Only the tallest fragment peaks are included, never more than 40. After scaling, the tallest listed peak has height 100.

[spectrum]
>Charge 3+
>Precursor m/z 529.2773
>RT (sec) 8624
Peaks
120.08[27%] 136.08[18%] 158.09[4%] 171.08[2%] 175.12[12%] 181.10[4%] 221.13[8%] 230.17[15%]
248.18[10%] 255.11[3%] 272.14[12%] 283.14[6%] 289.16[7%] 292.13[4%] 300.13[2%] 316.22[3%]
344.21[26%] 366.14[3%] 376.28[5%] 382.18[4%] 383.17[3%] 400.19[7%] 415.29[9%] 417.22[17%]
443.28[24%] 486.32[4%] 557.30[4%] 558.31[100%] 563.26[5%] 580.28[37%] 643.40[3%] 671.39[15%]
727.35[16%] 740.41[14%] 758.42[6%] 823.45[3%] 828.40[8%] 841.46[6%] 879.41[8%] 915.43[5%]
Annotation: y1+ +R (175.12); y2+ +N (289.16); y3+ +Q (417.22); y4+ +Y (580.28); y5+ +F (727.35); y6+ +T (828.40); y7+ +S (915.43); b1+ +[+229.1629]-N (344.21); b2+ +V (443.28); b3+ +D (558.31); b4+ +L (671.39); b5+ +S (758.42); y1-NH3+ (158.09); y2-NH3+ (272.14); y3-NH3+ (400.19); y4-NH3+ (563.26); b5-H2O+ (740.41); b6-H2O+ (841.46); a1+ (316.22); a2+ (415.29); a4+ (643.40); internal YQ (292.13); Imm-F (120.08); Imm-Y (136.08); cleaved tag (230.17)
Suggested sequence: [+229.1629]-NVDLSTFYQNR
Estimated confidence: 99%
Also possible: none close
Modified residues: a TMT 6/10/11-plex tag on the N-terminus
Molecular formula: C67[13C]4H109N18[15N]O22
Mass error: +0.1 ppm
Backbone bonds with an ion: 10 of 10
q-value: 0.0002
Protein match: Mitochondrial import receptor subunit TOM70 (TOMM70, O94826)
Protein's organism: Homo sapiens
Measured neutral mass: 1584.810 Da
Residues whose order the peaks leave open: none

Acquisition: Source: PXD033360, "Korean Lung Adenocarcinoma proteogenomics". Organism: Homo sapiens. The sample: material: lung tissue; clinical group: never-smoker lung adenocarcinoma without EGFR or ALK alteration; extract: tryptic peptides, high-pH reversed-phase fraction, global proteome; fraction: 4. Proteolysis was carried out with trypsin. Instrument: Q Exactive (fragmentation by HCD).